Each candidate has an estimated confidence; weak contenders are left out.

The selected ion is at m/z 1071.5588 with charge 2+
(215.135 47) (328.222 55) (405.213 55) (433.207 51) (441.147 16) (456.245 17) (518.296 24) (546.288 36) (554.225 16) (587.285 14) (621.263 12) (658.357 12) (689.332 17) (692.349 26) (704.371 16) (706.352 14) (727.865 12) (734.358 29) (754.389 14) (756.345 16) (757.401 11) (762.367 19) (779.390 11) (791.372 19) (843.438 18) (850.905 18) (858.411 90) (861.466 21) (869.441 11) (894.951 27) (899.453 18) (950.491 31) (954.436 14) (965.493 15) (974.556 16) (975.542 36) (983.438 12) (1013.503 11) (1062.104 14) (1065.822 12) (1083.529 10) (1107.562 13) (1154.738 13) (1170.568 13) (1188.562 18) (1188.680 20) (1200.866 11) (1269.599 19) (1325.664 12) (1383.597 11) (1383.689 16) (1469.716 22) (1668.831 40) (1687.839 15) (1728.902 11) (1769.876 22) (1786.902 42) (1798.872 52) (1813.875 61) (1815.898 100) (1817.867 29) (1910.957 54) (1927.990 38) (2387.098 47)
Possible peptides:
#1 FDGILGMGYPHISVNNVLPV (high)
Chemical formula: C99H152N24O27S | Theoretical neutral mass: 2141.0979 Da | Bonds covered: 9 of 19 | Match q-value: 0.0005 | Measured neutral mass: 2141.103 Da | Peptide ends: one end was not made by the enzyme | Residues whose order the peaks leave open: F1-I4, G6-M7, P10-H11, I12-N16, P19-V20
Fragment ions:
215.135 → y(2)+
328.222 → y(3)+
405.213 → a(4)+
433.207 → b(4)+
518.296 → a(5)+
546.288 → b(5)+
734.358 → b(7)+
791.372 → b(8)+
858.411 → b(16)++
899.453 → b(17)-NH3++
954.436 → b(9)+
1188.562 → b(11)+
1188.680 → y(11)+
1469.716 → b(14)-H2O+
1910.957 → b(18)-NH3+
1927.990 → b(18)+

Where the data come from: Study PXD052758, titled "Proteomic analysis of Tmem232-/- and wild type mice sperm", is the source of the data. organism=Mus musculus. Recorded for this sample: material: sperm from caudal epididymis; time: 8 weeks old; multiplexed genotypes: Tmem232 knockout and wild type. Proteins were digested with trypsin. The data come from timsTOF Pro. Fragment m/z values are singly charged equivalents where a charge could be assigned, and as recorded otherwise.